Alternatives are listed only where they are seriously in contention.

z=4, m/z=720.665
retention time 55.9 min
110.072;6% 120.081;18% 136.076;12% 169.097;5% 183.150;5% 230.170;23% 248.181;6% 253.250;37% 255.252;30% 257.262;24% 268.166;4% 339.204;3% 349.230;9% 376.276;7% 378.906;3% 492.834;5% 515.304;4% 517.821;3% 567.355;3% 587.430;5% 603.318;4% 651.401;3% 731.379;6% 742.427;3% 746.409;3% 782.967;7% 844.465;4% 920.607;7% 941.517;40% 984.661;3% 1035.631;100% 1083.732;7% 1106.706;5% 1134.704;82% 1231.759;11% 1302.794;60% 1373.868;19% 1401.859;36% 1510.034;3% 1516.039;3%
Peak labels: y5 = 603.32, y6 +Q = 731.38, y7 +I = 844.47, y8 +P = 941.52, b1 +[+229.1629]-K[+229.1629] = 587.43, b4 +PVH = 920.61, b5 +D = 1035.63, b6 +V = 1134.70, b6+++ = 378.91, b7 +P = 1231.76, b8 +A = 1302.79, b9 +V = 1401.86, b10++ +Y = 782.97, a6 = 1106.71, a9 = 1373.87, internal-PA = 169.10, internal-VPA = 268.17, internal-QPI = 339.20, Imm-H = 110.07, Imm-F = 120.08, Imm-Y = 136.08, cleaved tag = 230.17
Putative IDs:
* [+229.1629]-K[+229.1629]PVHDVPAVYFVQPIQSNVQR	0.99
Elemental formula: C127[13C]8H213N33[15N]2O34; Intensity explained: 75%; Cleavages seen: 12 of 20; Protein: Vesicle trafficking between the ER and Golgi (KIW84_072415, A0A9D4VLP3); Protein positions: 72-92; Organism: Pisum sativum; Precursor neutral mass: 2878.631 Da; Residues the ladder does not order: P2-H4, F11-Q13, S17-R21

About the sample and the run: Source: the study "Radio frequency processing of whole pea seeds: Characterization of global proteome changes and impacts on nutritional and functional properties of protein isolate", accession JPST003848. Sample species: Lathyrus oleraceus subsp. oleraceus. Sample details: material: seed protein isolate. Peptides were produced with trypsin as the protease. MS used: Q Exactive.